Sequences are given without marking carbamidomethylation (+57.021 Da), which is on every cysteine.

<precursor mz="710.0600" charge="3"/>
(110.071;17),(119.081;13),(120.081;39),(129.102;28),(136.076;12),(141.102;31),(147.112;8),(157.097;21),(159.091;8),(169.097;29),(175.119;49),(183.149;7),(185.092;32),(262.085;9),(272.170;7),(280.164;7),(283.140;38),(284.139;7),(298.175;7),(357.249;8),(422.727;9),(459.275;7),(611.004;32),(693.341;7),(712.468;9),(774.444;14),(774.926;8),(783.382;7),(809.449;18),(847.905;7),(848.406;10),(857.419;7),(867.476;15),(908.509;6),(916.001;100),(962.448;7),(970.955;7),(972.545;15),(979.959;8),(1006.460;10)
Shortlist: {"SPLPWQHRLEGDTLIIPR": 0.90}
Molecular formula: C97H154N28O26; Calculated monoisotopic mass: 2127.1589 Da; Precursor mass error: -0.3 ppm; Species: Homo sapiens; Stretches of unproven order: S1-P2, Q6-D12, T13-I16
Peak annotations: 916.00 is y15^2+ | 175.12 is y1 | 185.09 is b2 | 611.00 is y15^3+ | 157.10 is a2 | 110.07 is immonium H | 972.55 is y16^2+ | 867.48 is y14^2+ | 774.44 is y13^2+ | 712.47 is y6 | 159.09 is immonium W | 272.17 is y2 | 280.16 is b3-18 | 284.14 is int(PW) | 298.18 is b3

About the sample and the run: The sample comes from Homo sapiens. The study characterises the normal human urinary proteome and endogenous peptidome as a reference for biomarker discovery. Urine from six healthy individuals was separated by ultrafiltration into a protein fraction and an endogenous peptide fraction, which were each fractionated and analysed by LC-MS/MS in duplicate injections. Urine ultrafiltration separating proteins (retentate, digested) from endogenous peptides (filtrate); each fractionated into pooled fractions (3-5, 6, 7-9); LC-MS/MS on Q Exactive, duplicate injections. Recorded for this sample: material: urine; clinical group: healthy; extract: protein fraction (ultrafiltration retentate, digested); fraction: fraction 7-9; method: LC-MS/MS, Q Exactive. Peptides were fragmented with HCD.